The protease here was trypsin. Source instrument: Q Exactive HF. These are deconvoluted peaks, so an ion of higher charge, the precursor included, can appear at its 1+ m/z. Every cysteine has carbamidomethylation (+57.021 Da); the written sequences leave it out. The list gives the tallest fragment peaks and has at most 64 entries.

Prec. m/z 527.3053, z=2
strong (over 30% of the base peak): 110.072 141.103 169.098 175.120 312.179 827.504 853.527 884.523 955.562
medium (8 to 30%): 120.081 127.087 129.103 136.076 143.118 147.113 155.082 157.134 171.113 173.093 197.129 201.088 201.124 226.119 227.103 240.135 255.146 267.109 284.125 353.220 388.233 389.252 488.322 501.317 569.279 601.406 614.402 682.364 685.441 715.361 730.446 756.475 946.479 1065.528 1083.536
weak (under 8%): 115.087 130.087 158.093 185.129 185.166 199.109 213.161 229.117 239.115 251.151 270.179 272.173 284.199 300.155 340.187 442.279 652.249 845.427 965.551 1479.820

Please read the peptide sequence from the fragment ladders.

Converting the precursor at m/z 527.3053 (2+) to neutral mass gives 1052.596 Da.

Take water plus a proton (19.018) as the start and read the y series from the C-terminus:
y1 175.120: +156.102 = R
y? 388.233: +213.113 = a gap that could be G + R, or N + V
y? 501.317: +113.084 = L/I
y? 614.402: +113.085 = L/I
y? 685.441: +71.039 = A
y? 756.475: +71.034 = A
y? 853.527: +97.052 = P
Remaining mass between the last y ion and MH+: 200.08 = a gap that could be A + E

The steps fix [200.08]PAALL[213.113]R, where a mass stands for residues that they leave open. Mass does not tell L from I, so L stands for either.

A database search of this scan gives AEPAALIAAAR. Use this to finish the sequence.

- AE: calculated 200.080, observed 200.08
- AAA: calculated 213.111, observed 213.113
Its calculated mass is 1052.598 Da, and the precursor gives 1052.596.

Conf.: 99%
Peak assignments:
- y1, 175.120
- y4, 388.233
- y5, 501.317
- y6, 614.402
- y7, 685.441
- y8, 756.475
- y9, 853.527
- b2, 201.088
- y1-NH3, 158.093
- y10-NH3, 965.551
- a2, 173.093